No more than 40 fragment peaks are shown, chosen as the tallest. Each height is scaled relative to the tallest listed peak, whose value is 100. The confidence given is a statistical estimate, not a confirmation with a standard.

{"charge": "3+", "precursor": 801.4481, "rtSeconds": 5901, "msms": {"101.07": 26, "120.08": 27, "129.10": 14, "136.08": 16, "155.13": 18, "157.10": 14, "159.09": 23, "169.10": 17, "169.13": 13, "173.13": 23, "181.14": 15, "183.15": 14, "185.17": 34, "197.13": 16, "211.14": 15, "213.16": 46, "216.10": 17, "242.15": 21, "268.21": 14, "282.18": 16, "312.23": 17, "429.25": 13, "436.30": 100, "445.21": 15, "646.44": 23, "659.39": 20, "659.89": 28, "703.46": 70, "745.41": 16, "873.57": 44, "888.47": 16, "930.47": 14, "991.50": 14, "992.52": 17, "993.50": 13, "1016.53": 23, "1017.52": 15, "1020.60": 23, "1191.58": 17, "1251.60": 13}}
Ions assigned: y1 (155.13), y2 (268.21), y4 (436.30), y6 (646.44), y7 (703.46), y9 (873.57), y10 (1020.60), y13++ (659.39), b2 (213.16), b3-H2O (282.18), a2 (185.17), internal VG-CO (129.10), internal VG (157.10), internal PA (169.10), internal PI-CO (183.15), internal PI (211.14), internal SQ (216.10), internal PSIM[Oxidation] (445.21), immonium Q (101.07), immonium W (159.09), y13++ iso1 (659.89)
Possible identities:
* IVSWSQVGVEPSIM[Oxidation]GIGPIPAIK[Label:13C(6)15N(2)] - 90%
Calculated monoisotopic mass: 2401.3171 Da
Mass error: +2.3 ppm
Share of listed intensity explained: 65%
Cleavages seen: 9 of 22
Observed mass: 2401.322 Da
Order not shown by the fragments: I1-V2, S3-E10, P11-I13, G15-I16, P18-I19, P20-A21

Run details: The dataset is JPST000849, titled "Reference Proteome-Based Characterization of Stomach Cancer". Sample origin: Homo sapiens. Peptides were produced with trypsin as the protease. The measurements used Q Exactive as the mass spectrometer and HCD for fragmentation.